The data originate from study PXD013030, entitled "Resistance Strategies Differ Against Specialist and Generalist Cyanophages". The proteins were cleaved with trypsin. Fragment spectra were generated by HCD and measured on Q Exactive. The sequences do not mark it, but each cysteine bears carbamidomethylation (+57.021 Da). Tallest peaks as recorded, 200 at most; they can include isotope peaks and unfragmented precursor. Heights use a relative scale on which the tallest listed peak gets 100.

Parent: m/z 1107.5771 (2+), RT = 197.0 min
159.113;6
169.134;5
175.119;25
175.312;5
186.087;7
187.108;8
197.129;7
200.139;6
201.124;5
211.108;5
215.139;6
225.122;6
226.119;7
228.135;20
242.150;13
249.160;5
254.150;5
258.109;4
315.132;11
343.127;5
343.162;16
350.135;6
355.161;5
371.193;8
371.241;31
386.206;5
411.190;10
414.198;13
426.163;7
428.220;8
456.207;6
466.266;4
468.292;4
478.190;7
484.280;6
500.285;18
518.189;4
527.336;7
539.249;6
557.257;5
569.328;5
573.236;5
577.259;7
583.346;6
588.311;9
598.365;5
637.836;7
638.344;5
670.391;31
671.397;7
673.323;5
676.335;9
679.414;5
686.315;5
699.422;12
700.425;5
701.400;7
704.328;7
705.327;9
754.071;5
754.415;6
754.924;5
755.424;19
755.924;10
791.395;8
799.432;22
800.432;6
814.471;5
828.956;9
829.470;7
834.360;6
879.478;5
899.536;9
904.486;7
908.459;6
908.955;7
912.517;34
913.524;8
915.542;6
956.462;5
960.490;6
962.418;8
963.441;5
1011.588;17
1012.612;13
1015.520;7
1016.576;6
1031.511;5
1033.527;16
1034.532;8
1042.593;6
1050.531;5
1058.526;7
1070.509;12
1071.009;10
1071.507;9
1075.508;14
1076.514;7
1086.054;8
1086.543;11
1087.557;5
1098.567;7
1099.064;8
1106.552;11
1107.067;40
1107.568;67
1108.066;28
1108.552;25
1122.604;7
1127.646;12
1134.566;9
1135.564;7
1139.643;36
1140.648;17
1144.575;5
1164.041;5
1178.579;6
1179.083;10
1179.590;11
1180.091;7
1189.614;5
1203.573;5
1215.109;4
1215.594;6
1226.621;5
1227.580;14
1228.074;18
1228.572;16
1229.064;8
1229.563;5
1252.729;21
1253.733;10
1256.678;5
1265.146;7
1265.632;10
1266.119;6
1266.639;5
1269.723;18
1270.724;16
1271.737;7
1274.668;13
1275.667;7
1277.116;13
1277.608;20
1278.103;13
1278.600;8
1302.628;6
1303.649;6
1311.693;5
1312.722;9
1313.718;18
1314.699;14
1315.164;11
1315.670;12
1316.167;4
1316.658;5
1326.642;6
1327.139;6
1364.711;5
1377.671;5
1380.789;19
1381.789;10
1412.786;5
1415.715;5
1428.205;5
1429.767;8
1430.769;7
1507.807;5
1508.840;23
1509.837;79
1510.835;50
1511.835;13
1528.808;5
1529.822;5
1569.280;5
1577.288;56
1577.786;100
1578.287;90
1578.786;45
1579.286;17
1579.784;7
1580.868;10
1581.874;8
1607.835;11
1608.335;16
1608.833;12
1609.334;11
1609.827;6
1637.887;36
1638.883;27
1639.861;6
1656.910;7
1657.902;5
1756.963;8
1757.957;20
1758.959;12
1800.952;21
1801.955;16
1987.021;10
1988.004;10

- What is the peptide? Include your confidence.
  VQN[Deamidated]AYGAEQIQVLEGLEPVR
Posterior probability: 99%
Competing matches: -

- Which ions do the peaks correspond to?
  y13 = 1509.837 | prec^2 = 1107.568 | y13 M+1 = 1510.835 | y15 = 1637.887 | y10 = 1139.643 | y8 = 912.517 | y3 = 371.241 | y6 = 670.391 | prec^2 M+1 = 1108.066 | y15 M+1 = 1638.883 | y1 = 175.119 | y7 = 799.432 | y11 = 1252.729 | y16 = 1800.952 | b2 = 228.135 | y13^2 = 755.424 | y12 = 1380.789 | y4 = 500.285 | y9 = 1011.588 | y10 M+1 = 1140.648 | y16 M+1 = 1801.955 | b3 = 343.162 | b10 = 1075.508 | int QI = 242.150 | b4 = 414.198 | y13 M+2 = 1511.835 | int QN[Deamidated]A = 315.132 | y13^2 M+1 = 755.924 | y18 = 1987.021 | y12 M+1 = 1381.789 | y14 = 1580.868 | y11 M+1 = 1253.733 | b7 = 705.327 | b9 = 962.418 | y14 M+1 = 1581.874 | y8 M+1 = 913.524 | int EQI = 371.193 | prec-18^2 M+1 = 1099.064 | int PV = 197.129 | b5 = 577.259 | y6 M+1 = 671.397 | prec-18^2 = 1098.567 | b10 M+1 = 1076.514 | a2 = 200.139 | y7 M+1 = 800.432 | b8 = 834.360 | b12 = 1302.628 | int N[Deamidated]AY = 350.135 | a4 = 386.206 | b11 = 1203.573 | int PV-28 = 169.134 | b13 = 1415.715 | b2-17 = 211.108 | int EQ = 258.109

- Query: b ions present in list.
  b2, b3, b4, b5, b7, b8, b9, b10, b11, b12 and b13.

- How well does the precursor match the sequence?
  We calculate m/z 1107.5737, so the error is +3.1 ppm.

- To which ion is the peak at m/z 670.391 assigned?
  The identity of the m/z 670.391 peak is y6: the last 6 residues (GLEPVR), charge 1+.